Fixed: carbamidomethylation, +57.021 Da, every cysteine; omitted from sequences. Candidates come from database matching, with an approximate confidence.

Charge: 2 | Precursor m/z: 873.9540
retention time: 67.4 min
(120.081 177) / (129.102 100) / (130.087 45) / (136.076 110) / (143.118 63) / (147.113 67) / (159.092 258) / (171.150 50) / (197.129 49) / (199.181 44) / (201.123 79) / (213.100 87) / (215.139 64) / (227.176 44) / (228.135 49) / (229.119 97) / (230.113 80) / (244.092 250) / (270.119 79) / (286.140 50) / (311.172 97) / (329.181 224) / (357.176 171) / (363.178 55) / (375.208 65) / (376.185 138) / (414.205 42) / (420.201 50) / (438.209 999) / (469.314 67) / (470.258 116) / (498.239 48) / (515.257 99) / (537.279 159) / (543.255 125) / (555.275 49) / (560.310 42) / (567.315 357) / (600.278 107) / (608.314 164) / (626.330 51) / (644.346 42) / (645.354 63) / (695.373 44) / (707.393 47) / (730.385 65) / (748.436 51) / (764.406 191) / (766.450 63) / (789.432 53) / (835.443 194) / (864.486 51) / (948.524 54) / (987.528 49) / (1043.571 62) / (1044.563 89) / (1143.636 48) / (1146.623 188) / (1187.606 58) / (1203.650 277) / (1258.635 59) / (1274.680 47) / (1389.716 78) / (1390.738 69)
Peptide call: DLFLASEQIYPPPEK
Assignment confidence: 99%
Modified residues: none
Mass error: +3.3 ppm
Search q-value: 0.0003
Organism: Psylliodes chrysocephalus
Peak labels: 147.113 (y1), 470.258 (y4), 567.315 (y5), 730.385 (y6), 1187.606 (y10), 1258.635 (y11), 229.119 (b2), 376.185 (b3), 560.310 (b5), 129.102 (y1-H2O), 130.087 (y1-NH3), 201.123 (a2), 120.081 (Imm-F), 136.076 (Imm-Y)

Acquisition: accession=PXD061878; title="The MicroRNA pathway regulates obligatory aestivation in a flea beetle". The sample material stems from Psylliodes chrysocephalus. Experimental condition: material: whole body, adult females (pool of 4). Digested with trypsin. Fragmentation: HCD; instrument: Q Exactive.